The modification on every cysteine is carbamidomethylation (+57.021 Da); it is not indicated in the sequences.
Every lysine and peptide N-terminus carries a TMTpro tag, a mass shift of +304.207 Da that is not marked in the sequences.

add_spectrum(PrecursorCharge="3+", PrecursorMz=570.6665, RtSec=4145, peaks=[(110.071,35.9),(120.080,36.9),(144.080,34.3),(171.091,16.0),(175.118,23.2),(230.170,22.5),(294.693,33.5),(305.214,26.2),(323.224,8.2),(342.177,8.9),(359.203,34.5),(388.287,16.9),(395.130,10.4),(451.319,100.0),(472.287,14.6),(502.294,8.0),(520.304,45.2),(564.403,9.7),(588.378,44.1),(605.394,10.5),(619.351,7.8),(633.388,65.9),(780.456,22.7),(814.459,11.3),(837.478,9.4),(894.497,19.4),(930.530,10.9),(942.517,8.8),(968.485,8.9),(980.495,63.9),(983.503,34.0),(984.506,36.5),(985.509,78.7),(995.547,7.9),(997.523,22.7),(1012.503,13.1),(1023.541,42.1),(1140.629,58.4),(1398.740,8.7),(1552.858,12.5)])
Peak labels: 110.071 -> imm H, 120.080 -> imm F, 294.693 -> y2²⁺, 305.214 -> cleaved tag, 451.319 -> y1, 502.294 -> b3-H2O, 520.304 -> b3, 588.378 -> y2, 605.394 -> a4, 633.388 -> b4, 780.456 -> b5, 837.478 -> b6, 894.497 -> b7, 930.530 -> y6, 995.547 -> a8, 1023.541 -> b8
Interpretation: GGTLFGGEVHK
Confidence in the match: near certain
Close rivals: none
PTMs: only the fixed ones; Chemical formula: C65[13C]14H126N16[15N]4O21; Matched intensity: 48%; Bond coverage: 8 of 10; Source protein: Lamina-associated polypeptide 2, isoforms alpha/zeta (Tmpo, Q61033); Position in protein: 674-684; Organism: Mus musculus; Precursor neutral mass: 1708.978 Da

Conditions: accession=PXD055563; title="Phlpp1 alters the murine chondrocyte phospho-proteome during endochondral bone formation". The material is from Mus musculus. Cell lysis in SDS/TEAB, S-trap trypsin digestion, TMTpro labelling, basic pH fractionation into 12 concatenated fractions; part analysed as total proteome, rest Fe-NTA phosphopeptide enriched; nanoLC C18 120 min gradient, Orbitrap Eclipse DDA. The sample: material: chondrocytes; extract: total protein (unenriched); fraction: 12. Digestion of the proteins employed trypsin.